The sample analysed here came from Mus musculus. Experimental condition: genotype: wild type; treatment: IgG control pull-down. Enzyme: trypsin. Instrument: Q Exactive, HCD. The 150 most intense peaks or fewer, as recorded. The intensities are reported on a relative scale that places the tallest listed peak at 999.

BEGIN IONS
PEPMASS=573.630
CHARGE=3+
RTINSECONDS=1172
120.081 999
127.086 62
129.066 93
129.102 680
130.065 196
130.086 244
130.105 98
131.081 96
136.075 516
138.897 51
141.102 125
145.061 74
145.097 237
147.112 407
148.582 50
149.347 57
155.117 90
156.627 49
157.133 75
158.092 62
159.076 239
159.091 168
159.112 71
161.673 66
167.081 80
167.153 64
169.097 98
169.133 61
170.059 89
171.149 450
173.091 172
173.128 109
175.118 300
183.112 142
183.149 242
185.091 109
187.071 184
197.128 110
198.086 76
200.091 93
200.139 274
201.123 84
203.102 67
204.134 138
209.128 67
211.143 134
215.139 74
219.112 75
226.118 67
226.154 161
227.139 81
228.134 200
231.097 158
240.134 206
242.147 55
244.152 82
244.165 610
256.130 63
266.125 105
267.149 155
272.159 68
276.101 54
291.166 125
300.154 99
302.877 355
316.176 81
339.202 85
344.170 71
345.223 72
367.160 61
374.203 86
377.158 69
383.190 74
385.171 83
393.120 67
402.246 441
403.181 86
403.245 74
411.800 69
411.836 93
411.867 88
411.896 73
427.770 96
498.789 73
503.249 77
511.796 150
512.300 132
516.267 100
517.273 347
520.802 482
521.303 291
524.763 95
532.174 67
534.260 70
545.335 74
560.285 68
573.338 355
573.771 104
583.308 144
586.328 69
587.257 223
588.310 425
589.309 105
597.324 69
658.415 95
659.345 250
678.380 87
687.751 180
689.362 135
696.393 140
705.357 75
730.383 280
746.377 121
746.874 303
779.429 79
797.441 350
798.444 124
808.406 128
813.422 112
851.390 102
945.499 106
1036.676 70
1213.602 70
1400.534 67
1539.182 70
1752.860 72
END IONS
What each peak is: 175.118: y1; 345.223: y3; 402.246: y4; 517.273: y5; 588.310: y6; 659.345: y7; 730.383: y8; 503.249: y10++; 173.091: b2; 403.181: b4; 516.267: b5; 158.092: y1-NH3; 813.422: y9-CH4SO; 256.130: b3-H2O; 385.171: b4-H2O; 597.324: b6-H2O; 696.393: b7-H2O; 145.097: a2; 403.245: y4 M+1; 589.309: y6 M+1
Best hit: TATEIVVQM(+15.99)AAAN(+0.98)GIGR
P(correct): 99%
Share of listed intensity explained: 18%
Bond coverage: 11 of 16